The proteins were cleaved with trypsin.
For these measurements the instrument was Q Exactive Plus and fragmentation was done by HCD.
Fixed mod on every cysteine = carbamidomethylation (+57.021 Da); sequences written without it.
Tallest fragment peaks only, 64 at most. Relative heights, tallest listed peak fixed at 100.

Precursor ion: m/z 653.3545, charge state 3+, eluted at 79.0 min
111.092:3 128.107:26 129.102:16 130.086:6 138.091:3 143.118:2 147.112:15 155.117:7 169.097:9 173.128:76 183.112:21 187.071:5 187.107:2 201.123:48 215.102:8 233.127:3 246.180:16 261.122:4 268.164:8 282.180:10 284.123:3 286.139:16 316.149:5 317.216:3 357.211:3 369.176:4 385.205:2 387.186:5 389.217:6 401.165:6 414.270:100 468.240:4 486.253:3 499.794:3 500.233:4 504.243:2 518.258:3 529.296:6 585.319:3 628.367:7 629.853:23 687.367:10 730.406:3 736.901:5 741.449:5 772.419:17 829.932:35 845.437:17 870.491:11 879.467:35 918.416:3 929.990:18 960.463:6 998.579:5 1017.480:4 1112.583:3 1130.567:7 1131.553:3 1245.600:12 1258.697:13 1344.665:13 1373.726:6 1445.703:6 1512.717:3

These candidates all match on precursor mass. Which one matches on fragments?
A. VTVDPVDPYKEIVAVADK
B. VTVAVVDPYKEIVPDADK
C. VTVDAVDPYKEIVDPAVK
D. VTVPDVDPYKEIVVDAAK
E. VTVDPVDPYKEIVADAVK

Option C. b and y ions that find a matching peak: 6 for A, 5 for B, 23 for C, 5 for D and 8 for E.

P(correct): 99%
Annotated peaks: y4 (414.270), a2 (173.128), b2 (201.123), y16++ (879.467), y15++ (829.932), y11++ (629.853), b2-H2O (183.112), y17++ (929.990), y14++ (772.419), int(VDA) (286.139), y2 (246.180), y1-H2O (129.102), y1 (147.112), y11 (1258.697), y8 (870.491), y12++ (687.367), b3-H2O (282.180), int(PA) (169.097), int(VD) (215.102), int(PAV) (268.164), y6 (628.367), y5 (529.296), int(PYK) (389.217), int(DAVD) (401.165), b9 (960.463), y12 (1373.726), y1-NH3 (130.086), int(DA) (187.071), int(TVDA) (387.186), y13++ (736.901), y7 (741.449), y9 (998.579), int(TVD) (316.149), b5-H2O (468.240), int(PY) (261.122), int(PYKEIV) (730.406), y9++ (499.794), int(PYKE) (518.258), b6 (585.319), int(DPA) (284.123), b5 (486.253), int(PY-CO) (233.127), y3 (317.216), int(VD-CO) (187.107), int(VDAV) (385.205), int(DPYK) (504.243)